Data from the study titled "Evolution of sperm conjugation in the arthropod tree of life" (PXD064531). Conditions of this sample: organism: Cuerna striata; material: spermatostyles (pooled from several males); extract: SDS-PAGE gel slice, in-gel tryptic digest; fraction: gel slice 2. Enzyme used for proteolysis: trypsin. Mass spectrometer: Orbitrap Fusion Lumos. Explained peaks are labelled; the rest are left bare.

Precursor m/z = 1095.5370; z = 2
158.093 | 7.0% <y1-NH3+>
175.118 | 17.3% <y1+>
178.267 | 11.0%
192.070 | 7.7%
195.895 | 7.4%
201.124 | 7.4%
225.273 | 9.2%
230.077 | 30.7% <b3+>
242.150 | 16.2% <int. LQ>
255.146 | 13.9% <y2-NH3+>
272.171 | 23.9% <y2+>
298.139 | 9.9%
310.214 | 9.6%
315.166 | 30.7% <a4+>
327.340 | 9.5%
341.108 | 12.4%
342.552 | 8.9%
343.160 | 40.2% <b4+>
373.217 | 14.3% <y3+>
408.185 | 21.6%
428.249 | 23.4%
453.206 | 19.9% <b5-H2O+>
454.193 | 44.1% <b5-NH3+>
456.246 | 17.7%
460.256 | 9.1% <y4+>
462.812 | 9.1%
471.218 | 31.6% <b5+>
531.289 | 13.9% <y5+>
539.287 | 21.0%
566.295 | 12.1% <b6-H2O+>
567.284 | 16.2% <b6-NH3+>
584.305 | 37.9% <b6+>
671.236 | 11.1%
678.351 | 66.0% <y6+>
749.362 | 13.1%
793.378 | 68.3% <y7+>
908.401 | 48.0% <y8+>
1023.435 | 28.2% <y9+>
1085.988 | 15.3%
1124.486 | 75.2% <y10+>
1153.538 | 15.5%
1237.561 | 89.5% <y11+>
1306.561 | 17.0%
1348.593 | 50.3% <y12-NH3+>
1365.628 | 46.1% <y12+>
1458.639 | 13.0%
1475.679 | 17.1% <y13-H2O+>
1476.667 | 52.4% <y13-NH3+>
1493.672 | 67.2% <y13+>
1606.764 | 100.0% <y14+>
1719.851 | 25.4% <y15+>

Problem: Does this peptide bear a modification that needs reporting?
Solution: No reportable modification.

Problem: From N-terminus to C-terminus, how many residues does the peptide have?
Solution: Residue count: 20.

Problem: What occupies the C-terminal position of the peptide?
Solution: R (arginine).

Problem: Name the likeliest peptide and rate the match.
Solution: {"GGDLQILQQLTDDDFASTPR": 0.99}

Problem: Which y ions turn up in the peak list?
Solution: y1, y2, y3, y4, y5, y6, y7, y8, y9, y10, y11, y12, y13, y14 and y15.

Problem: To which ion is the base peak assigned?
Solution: The peak at m/z 1606.764 is y14+: the last 14 residues (LQQLTDDDFASTPR), charge 1+.